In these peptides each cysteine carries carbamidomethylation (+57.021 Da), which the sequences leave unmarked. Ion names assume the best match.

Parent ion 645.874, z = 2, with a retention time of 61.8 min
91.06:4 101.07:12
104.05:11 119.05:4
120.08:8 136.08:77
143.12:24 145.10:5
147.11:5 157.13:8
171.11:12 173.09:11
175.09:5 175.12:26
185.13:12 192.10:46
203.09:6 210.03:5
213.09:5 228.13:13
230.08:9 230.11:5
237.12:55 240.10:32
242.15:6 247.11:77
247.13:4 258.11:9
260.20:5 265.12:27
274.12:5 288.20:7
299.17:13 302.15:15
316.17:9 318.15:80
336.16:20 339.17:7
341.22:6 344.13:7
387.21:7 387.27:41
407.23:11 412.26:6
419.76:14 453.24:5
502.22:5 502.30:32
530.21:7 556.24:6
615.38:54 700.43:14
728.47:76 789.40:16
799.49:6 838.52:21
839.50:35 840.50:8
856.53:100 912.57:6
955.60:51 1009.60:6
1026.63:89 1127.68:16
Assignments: {"175.12": "y1", "288.20": "y2", "387.27": "y3", "502.30": "y4", "615.38": "y5", "728.47": "y6", "856.53": "y7", "955.60": "y8", "1026.63": "y9", "1127.68": "y10", "265.12": "b2", "336.16": "b3", "838.52": "y7-H2O", "839.50": "y7-NH3", "419.76": "y7-H2O²⁺", "1009.60": "y9-NH3", "247.11": "b2-H2O", "318.15": "b3-H2O", "237.12": "a2", "143.12": "int AV-CO", "145.10": "int TA-CO", "171.11": "int AV", "173.09": "int TA", "228.13": "int VQ", "242.15": "int QL", "299.17": "int AVQ", "341.22": "int VQL", "412.26": "int AVQL", "101.07": "immonium Q", "136.08": "immonium Y"}
ID: YTAVQLLDVLR
Reliability: 99%
Also possible: none
Chemical formula: C59H99N15O17; Calculated mass: 1289.7343 Da; Explained intensity: 76%; From protein: amidase (FUG_LOCUS211647, A0A4U9F814); Location: 56-66; Species: Gibberella zeae; Order taken from the database: none

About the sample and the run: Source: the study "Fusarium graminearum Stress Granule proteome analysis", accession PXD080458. Biological source: Fusarium graminearum. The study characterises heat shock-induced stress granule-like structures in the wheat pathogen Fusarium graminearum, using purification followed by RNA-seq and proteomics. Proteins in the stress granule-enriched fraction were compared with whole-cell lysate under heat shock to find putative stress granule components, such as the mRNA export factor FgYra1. The sample: extract: stress granule-enriched fraction. Enzyme: trypsin. For these measurements the instrument was Q Exactive.